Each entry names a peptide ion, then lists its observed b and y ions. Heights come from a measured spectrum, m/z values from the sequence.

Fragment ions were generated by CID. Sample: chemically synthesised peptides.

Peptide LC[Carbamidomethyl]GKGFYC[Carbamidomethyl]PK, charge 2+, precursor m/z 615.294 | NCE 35
244.166 889 y2
258.634 20 b5(2+)
274.122 220 b2
331.143 70 b3
332.168 10 b6(2+)
386.178 30 y6(2+)
404.196 140 y3
413.699 10 b7(2+)
450.226 40 y7(2+)
459.238 80 b4
478.737 140 y8(2+)
493.715 10 b8(2+)
516.260 90 b5
542.241 20 b9(2+)
558.752 729 y9(2+)
567.260 170 y4
663.328 90 b6
714.328 160 y5
771.349 999 y6
826.392 90 b7
899.444 130 y7
956.466 869 y8
986.422 320 b8
1083.475 60 b9

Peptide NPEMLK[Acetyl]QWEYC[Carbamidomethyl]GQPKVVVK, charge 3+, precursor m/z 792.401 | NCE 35
246.181 30 y2
341.146 70 b3
345.250 20 y3
378.191 10 b6(2+)
399.266 10 y7(2+)
427.777 30 y8(2+)
442.221 20 b7(2+)
444.318 30 y4
472.186 70 b4
507.792 40 y9(2+)
535.260 50 b8(2+)
572.413 40 y5
585.270 80 b5
589.324 150 y10(2+)
599.782 40 b9(2+)
653.845 150 y11(2+)
669.466 140 y6
681.313 50 b10(2+)
746.884 440 y12(2+)
755.376 230 b6
761.329 130 b11(2+)
810.914 260 y13(2+)
853.869 30 b13(2+)
854.546 70 y8
883.434 90 b7
895.967 659 y14(2+)
902.395 60 b14(2+)
952.509 749 y15(2+)
966.443 30 b15(2+)
1014.576 90 y9
1015.977 50 b16(2+)
1018.029 999 y16(2+)
1065.511 180 b17(2+)
1069.514 40 b8
1082.550 290 y17(2+)
1115.045 60 b18(2+)
1131.077 70 y18(2+)
1177.640 40 y10
1198.556 40 b9
1306.682 30 y11
1706.730 10 b13

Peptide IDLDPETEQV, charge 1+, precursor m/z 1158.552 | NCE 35
457.229 100 b4
476.235 10 y4
554.282 40 b5
683.325 170 b6
702.330 839 y6
784.372 180 b7
817.357 100 y7
913.415 999 b8
930.441 100 y8
1041.474 999 b9
1045.468 20 y9